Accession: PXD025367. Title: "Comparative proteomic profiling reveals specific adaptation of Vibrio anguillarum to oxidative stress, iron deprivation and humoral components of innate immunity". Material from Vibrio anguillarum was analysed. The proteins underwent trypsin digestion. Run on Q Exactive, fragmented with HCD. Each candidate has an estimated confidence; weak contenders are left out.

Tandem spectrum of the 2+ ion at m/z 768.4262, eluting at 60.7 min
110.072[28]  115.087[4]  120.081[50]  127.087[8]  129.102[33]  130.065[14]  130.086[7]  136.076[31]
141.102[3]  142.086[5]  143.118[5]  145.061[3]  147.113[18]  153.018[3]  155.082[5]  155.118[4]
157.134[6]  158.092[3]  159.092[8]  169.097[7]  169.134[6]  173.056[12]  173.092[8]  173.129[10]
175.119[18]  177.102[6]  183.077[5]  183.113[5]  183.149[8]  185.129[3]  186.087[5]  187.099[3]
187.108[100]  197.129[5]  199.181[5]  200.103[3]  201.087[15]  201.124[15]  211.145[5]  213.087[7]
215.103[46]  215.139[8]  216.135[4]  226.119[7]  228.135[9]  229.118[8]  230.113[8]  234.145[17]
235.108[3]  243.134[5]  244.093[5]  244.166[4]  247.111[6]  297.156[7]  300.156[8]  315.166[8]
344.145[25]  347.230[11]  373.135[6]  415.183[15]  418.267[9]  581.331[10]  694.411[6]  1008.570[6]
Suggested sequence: DVEALNSILYALSK
Est. probability: 90%
Not ruled out: none found
Mods: none
Theoretical neutral mass: 1534.8243 Da
Explained intensity: 61%
What each peak is:
y1-H2O 129.102
y1-NH3 130.086
imm(Y) 136.076
y1 147.113
AL-CO internal 157.134
EA-CO internal 173.092
SI-CO internal 173.129
EA-H2O internal 183.077
SI-H2O internal 183.113
AL internal 185.129
a2 187.108
EA internal 201.087
SI internal 201.124
b2 215.103
y2-H2O 216.135
LN internal 228.135
VE internal 229.118
y2 234.145
YA internal 235.108
LNS-H2O internal 297.156
VEA internal 300.156
LNS internal 315.166
b3 344.145
y3 347.230
b4 415.183
y4 418.267
y5 581.331
y6 694.411
y9 1008.570